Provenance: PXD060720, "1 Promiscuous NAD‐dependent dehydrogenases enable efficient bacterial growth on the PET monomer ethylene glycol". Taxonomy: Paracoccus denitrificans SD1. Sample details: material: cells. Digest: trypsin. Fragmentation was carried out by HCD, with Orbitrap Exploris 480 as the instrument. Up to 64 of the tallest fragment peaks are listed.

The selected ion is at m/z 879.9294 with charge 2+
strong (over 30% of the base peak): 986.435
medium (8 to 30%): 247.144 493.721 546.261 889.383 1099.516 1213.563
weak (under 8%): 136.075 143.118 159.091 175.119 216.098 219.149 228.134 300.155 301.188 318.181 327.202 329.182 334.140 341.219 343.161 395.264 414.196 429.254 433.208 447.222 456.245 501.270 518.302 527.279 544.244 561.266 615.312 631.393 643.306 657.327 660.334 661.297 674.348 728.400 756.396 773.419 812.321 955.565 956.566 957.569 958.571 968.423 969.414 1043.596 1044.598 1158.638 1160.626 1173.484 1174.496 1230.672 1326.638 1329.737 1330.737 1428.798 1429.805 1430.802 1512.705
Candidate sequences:
  VFADLNLPPMDAANDR (very strong, 99%)
Modified residues: none
Chemical formula: C76H119N21O25S
Mass error: +2.0 ppm
Share of listed intensity explained: 71%
Cleavages seen: 9 of 15
From protein: ferredoxin--NADP(+) reductase (Pden_0658, A1AZS6)
Residues whose order the peaks leave open: V1-F2, P9-D11, A12-D15
Peak labels: 175.119 y1, 546.261 y5, 889.383 y8, 986.435 y9, 493.721 y9^2+, 1099.516 y10, 1213.563 y11, 1326.638 y12, 1512.705 y14, 247.144 b2, 318.181 b3, 433.208 b4, 660.334 b6, 773.419 b7, 968.423 y9-H2O, 969.414 y9-NH3, 643.306 b6-NH3, 756.396 b7-NH3, 219.149 a2, 228.134 internal-LN, 300.155 internal-ADL, 334.140 internal-FAD, 341.219 internal-LNL, 343.161 internal-DLN, 414.196 internal-ADLN, 447.222 internal-FADL, 456.245 internal-DLNL